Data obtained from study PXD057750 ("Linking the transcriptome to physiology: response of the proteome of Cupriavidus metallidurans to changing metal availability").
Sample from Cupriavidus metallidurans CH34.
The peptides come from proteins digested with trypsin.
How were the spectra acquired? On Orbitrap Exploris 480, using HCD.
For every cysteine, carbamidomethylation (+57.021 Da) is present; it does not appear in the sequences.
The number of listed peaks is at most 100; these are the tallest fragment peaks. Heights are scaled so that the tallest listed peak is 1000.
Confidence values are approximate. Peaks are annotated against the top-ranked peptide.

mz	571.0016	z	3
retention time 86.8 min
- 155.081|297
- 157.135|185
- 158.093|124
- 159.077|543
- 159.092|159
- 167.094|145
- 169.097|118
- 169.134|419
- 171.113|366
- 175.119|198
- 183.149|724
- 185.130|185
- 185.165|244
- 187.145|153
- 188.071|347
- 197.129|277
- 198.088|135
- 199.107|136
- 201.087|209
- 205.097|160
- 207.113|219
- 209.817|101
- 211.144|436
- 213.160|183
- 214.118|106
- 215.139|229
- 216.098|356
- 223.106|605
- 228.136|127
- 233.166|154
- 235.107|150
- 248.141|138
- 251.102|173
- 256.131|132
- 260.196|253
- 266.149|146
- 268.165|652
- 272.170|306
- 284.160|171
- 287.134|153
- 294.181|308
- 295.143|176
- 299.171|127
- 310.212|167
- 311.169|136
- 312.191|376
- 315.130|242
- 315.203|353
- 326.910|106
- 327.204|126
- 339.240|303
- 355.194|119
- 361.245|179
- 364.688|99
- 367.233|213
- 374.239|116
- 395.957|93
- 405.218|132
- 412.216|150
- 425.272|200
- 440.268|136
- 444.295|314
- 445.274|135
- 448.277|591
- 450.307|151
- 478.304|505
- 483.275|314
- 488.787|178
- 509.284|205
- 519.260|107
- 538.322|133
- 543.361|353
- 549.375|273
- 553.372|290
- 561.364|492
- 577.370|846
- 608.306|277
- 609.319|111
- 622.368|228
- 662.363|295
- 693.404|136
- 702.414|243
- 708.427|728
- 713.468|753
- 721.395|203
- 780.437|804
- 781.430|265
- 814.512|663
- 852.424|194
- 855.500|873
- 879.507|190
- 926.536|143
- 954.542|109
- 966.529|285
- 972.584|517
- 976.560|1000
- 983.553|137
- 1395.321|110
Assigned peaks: y3 +PAK at 315.203; y5 +GH at 509.284; y6 +I at 622.368; y7 +A at 693.404; y8 +S at 780.437; y9 +V at 879.507; y10 +P at 976.560; y10 2+ at 488.787; y11 2+ +V at 538.322; b2 +SA at 159.077; b3 +P at 256.131; a3 at 228.136
Putative peptide: SAPIGPIVPVSAIGHPAK
Confidence: 90%
Not ruled out: nothing close
Calculated mass: 1709.9828 Da; Intensity explained: 15%; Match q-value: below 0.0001; Source protein: Probable 2-keto-4-pentenoate hydratase / 2-oxohepta-3-ene-1,7-dioic acid hydratase (Catechol pathway) oxidoreductase protein (Rmet_0279, Q1LRR1); Protein's organism: Cupriavidus metallidurans; Order taken from the database: S1-A2, I4-I7, G14-H15, P16-K18
Looks chimeric with: ASQFFISTLK (2+, m/z 571.32): y2 at 260.196; b3 at 287.134; y3 at 361.245; y4 at 448.277; y5 at 561.364; y6 at 708.427; y7 at 855.500; y8 at 983.553